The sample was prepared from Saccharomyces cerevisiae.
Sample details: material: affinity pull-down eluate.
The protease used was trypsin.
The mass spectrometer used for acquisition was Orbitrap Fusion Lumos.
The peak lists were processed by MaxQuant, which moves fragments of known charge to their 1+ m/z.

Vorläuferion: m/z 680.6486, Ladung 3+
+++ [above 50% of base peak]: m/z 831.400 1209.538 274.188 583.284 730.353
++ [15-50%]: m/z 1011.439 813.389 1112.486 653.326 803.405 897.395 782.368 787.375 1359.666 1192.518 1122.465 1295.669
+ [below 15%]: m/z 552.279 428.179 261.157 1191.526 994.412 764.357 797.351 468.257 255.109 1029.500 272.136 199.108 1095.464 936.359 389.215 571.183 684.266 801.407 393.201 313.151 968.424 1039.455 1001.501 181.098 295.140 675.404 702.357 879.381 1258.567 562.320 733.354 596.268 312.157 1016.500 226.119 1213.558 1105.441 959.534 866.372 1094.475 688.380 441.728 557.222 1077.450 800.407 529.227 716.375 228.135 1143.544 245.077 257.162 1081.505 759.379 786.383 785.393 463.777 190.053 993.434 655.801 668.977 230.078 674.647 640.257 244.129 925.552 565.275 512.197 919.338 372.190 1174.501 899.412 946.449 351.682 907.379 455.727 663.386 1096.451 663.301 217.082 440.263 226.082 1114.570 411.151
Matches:
1. DRPVDFTPTNDETYDVR	99%
Modifications: none; Theoretical neutral mass: 2038.9232 Da; Matched intensity: 78%; Cleavages seen: 13 of 16; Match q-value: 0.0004; Source protein: Acetyl-CoA carboxylase (ACC1, Q00955); Position in protein: 1828-1844; Taxon: Saccharomyces cerevisiae; Precursor neutral mass: 2038.924 Da; Specificity: one end was not made by the enzyme
Assigned peaks: [(181.098, "int(TP-18)"), (199.108, "int(TP)"), (217.082, "int(DE-28)"), (226.119, "b4-17(2+)"), (230.078, "int(ND)"), (245.077, "int(DE)"), (255.109, "b2-17"), (257.162, "y2-17"), (272.136, "b2"), (274.188, "y2"), (295.140, "int(PTN-18)"), (312.157, "int(PVD)"), (313.151, "int(PTN)"), (372.190, "y3-17"), (389.215, "y3"), (428.179, "int(PTND)"), (440.263, "a4"), (455.727, "b8-18(2+)"), (468.257, "b4"), (552.279, "y4"), (557.222, "int(PTNDE)"), (565.275, "b5-18"), (583.284, "b5"), (596.268, "y10-18(2+)"), (653.326, "y5"), (655.801, "y11(2+)"), (674.647, "precursor-18(3+)"), (702.357, "a6"), (730.353, "b6"), (764.357, "y6-18"), (782.368, "y6"), (803.405, "a7"), (813.389, "b7-18"), (831.400, "b7"), (879.381, "y7-18"), (897.395, "y7"), (993.434, "y8-18"), (994.412, "y8-17"), (1001.501, "a9"), (1011.439, "y8"), (1029.500, "b9"), (1094.475, "y9-18"), (1095.464, "y9-17"), (1112.486, "y9"), (1143.544, "b10"), (1191.526, "y10-18"), (1192.518, "y10-17"), (1209.538, "y10"), (1258.567, "b11")]